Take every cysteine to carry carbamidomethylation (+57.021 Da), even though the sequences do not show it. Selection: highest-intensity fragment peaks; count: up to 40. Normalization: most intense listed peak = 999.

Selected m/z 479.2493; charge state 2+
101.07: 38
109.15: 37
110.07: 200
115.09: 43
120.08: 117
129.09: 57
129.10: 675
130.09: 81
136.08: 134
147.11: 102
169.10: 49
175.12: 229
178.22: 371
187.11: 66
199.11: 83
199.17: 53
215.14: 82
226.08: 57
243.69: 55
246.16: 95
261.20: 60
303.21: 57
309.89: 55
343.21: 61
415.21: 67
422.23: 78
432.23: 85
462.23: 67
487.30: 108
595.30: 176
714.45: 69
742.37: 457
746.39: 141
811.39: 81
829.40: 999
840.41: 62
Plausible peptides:
  KSFYWAR - confident, 99%
Mods: none
Calculated mass: 956.4868 Da
Precursor error: -2.9 ppm
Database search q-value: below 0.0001
Protein: Squalene monooxygenase (SQLE, Q14534)
Position in protein: 452-458
Observed mass: 956.484 Da
Residues whose order the peaks leave open: none
Marked peaks:
175.12	y1
246.16	y2
432.23	y3
595.30	y4
742.37	y5
829.40	y6
811.39	y6-H2O
199.11	b2-NH3
120.08	imm(F)
136.08	imm(Y)

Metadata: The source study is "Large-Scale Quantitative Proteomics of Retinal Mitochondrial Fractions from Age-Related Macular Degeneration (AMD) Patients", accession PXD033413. Derived from Homo sapiens. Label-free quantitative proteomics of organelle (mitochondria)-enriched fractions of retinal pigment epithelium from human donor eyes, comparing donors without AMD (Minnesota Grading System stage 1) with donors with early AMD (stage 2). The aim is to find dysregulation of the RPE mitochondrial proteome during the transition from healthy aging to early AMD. Digestion: trypsin. Tandem mass spectra were obtained on Orbitrap Fusion Lumos.